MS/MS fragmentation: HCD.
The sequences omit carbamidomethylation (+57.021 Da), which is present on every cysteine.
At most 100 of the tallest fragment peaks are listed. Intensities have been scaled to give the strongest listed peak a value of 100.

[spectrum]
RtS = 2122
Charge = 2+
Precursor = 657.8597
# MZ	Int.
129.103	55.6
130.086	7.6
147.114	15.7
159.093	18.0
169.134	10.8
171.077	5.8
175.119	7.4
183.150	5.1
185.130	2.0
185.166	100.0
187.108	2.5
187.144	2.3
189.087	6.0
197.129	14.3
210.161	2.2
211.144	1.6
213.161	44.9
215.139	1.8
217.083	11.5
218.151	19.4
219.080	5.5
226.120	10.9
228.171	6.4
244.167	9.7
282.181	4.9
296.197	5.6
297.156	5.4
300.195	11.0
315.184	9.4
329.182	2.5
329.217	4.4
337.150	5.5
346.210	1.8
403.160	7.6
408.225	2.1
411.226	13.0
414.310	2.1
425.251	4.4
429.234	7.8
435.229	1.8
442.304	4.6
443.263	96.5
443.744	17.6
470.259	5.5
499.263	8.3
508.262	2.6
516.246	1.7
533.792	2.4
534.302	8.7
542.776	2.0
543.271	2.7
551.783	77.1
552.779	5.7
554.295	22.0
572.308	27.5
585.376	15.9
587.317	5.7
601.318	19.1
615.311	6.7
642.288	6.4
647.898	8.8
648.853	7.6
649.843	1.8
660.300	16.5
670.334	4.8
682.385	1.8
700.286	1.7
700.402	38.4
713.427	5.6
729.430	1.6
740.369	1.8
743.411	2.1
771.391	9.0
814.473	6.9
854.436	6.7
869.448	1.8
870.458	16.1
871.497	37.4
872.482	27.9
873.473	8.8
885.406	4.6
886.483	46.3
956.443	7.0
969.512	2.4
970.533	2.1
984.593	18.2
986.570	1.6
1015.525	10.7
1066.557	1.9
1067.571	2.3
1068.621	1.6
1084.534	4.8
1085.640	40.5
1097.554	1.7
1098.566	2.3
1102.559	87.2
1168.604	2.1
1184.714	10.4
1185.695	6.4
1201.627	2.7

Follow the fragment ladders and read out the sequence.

Neutral precursor mass: 1313.705 Da, from m/z 657.8597 at charge 2+.

Beginning at water plus a proton (19.018), read the y ions from the C-terminus:
y1 147.114: +128.096 = K
y2 218.151: +71.037 = A
y3 346.210: +128.059 = Q
y4 443.263: +97.053 = P
y5 572.308: +129.045 = E
y6 700.402: +128.094 = K
y7 886.483: +186.081 = W
y8 1015.525: +129.042 = E
y9 1102.559: +87.034 = S
y10 1201.627: +99.068 = V
From the final y ion to the whole peptide (MH+): 113.09 = L/I

Reading from the N-terminal end, the b series starts at a proton (1.007):
b2 213.161: +212.154 = a gap consistent with L/I + V
b3 300.195: +87.034 = S
b4 429.234: +129.039 = E
b5 615.311: +186.077 = W
b6 743.411: +128.100 = K
b8 969.512: +226.101 = a gap consistent with E + P
b10 1168.604: +199.092 = a gap consistent with A + Q
Gap between the last b ion and the whole peptide (MH+, less water): 128.10 = K

Assigned peptide LVSEWKEPQAK, theoretical mass 1313.698 Da. The ladders do not distinguish L from I.

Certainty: 99%
What each peak is:
y1-18: 129.103
y1-17: 130.086
y1: 147.114
Imm-W: 159.093
a2: 185.166
int VS: 187.108
int SE-28: 189.087
b2: 213.161
int SE: 217.083
y2: 218.151
int PQ: 226.120
b3-18: 282.181
int PQA: 297.156
b3: 300.195
int WK: 315.184
y3-17: 329.182
y3: 346.210
int SEW: 403.160
b4-18: 411.226
y4-18: 425.251
b4: 429.234
y7-17(2+): 435.229
y4: 443.263
y7(2+): 443.744
y8-18(2+): 499.263
y8(2+): 508.262
y9-18(2+): 542.776
y9-17(2+): 543.271
y9(2+): 551.783
y5-18: 554.295
y5: 572.308
a5: 587.317
y10(2+): 601.318
b5: 615.311
parent-18(2+): 648.853
y6-18: 682.385
y6: 700.402
b6: 743.411
y7-17: 869.448
y7: 886.483
b8: 969.512
y8: 1015.525
y9: 1102.559
b10: 1168.604
y10: 1201.627
Likely interfering peptide: KVTLGTQPTVLR (2+, m/z 656.91): y1 175.119, b2 228.171, b3 329.217, b4 442.304, y5 585.376, y9 984.593, y10 1085.640